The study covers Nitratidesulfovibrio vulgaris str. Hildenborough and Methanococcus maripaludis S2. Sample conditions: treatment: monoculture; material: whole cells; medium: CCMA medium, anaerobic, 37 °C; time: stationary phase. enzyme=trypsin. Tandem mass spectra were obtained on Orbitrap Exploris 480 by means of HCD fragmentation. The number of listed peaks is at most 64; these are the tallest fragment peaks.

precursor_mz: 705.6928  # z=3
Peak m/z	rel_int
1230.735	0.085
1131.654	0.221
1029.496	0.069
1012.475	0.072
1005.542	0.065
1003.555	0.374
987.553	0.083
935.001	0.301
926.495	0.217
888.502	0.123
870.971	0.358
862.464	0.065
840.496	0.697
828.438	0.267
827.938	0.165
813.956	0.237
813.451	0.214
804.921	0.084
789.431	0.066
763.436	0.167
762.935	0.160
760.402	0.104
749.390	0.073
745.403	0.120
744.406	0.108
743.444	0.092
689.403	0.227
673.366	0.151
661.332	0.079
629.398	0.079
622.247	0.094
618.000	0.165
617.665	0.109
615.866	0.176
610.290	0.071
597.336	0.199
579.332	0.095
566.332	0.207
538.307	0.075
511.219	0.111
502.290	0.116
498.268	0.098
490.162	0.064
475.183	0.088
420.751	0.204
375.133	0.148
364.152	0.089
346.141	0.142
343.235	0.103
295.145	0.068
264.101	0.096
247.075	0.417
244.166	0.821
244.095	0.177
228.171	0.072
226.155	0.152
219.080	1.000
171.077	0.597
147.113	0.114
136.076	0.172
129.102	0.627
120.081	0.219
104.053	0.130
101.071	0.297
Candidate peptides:
  DMQDTFFVKYPNTGKVPK | almost certain, 99%
PTMs: none | Molecular formula: C97H147N23O28S | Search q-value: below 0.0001 | Protein: Phenylalanine--tRNA ligase alpha subunit (pheS, Q6LX56) | Protein positions: 280-297 | Species: Methanococcus maripaludis | Neutral mass: 2114.057 Da
Ions assigned: y1 (147.113) | y2 (244.166) | y3 (343.235) | y6 (629.398) | y7 (743.444) | y8 (840.496) | y8(2+) (420.751) | y9 (1003.555) | y9(2+) (502.290) | y10 (1131.654) | y10(2+) (566.332) | y11 (1230.735) | y11(2+) (615.866) | y12(2+) (689.403) | y13(2+) (762.935) | y14(2+) (813.451) | y15(2+) (870.971) | y16(2+) (935.001) | b2 (247.075) | b3 (375.133) | b4 (490.162) | y1-18 (129.102) | y2-18 (226.155) | y15-17(2+) (862.464) | y16-17(2+) (926.495) | a2 (219.080) | int(VK) (228.171) | int(QD) (244.095) | int(FF) (295.145) | int(DTF-18) (346.141) | int(DTF) (364.152) | int(PNTGK) (498.268) | int(DTFF) (511.219) | int(FVKY) (538.307) | int(PNTGKV) (597.336) | imm(Q) (101.071) | imm(M) (104.053) | imm(F) (120.081) | imm(Y) (136.076) | y13(2+) M+1 (763.436) | y14(2+) M+1 (813.956)